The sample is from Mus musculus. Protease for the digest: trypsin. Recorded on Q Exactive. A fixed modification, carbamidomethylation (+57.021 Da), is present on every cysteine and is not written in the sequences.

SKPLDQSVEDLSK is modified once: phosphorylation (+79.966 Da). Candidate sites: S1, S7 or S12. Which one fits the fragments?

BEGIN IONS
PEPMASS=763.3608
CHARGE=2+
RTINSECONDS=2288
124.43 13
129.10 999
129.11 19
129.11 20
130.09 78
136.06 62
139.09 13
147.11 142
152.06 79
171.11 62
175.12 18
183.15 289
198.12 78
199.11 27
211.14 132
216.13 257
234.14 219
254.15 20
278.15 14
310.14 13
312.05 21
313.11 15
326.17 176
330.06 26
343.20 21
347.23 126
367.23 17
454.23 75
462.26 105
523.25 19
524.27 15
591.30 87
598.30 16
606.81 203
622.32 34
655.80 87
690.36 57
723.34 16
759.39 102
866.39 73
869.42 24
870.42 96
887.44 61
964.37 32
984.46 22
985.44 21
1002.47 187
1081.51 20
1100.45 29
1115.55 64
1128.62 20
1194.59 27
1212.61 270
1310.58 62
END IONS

The modification is placed on S7, which gives SKPLDQS[Phospho]VEDLSK. S7, not S12, is consistent with y2 at 234.14, y3 at 347.23 and y4 at 462.26. ion(s): y11^2 at 655.80, y9 at 1100.45 and y11 at 1310.58 | fits: S7 | does not fit: S1.

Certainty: near certain
Fragment assignments: 129.10 (y1-H2O) | 183.15 (internal PL-CO) | 1212.61 (y11-H3PO4) | 216.13 (b2) | 234.14 (y2) | 606.81 (y11-H3PO4^2) | 1002.47 (y9-H3PO4) | 326.17 (internal PLD) | 147.11 (y1) | 211.14 (internal PL) | 347.23 (y3) | 462.26 (y4) | 759.39 (y7-H3PO4) | 591.30 (y5) | 655.80 (y11^2) | 198.12 (b2-H2O) | 130.09 (y1-NH3) | 454.23 (internal PLDQ) | 1115.55 (y10-H3PO4) | 1310.58 (y11) | 887.44 (y8-H3PO4) | 690.36 (y6) | 1100.45 (y9) | 1194.59 (b11-H3PO4) | 199.11 (b2-NH3) | 1081.51 (b10-H3PO4) | 524.27 (b5-NH3)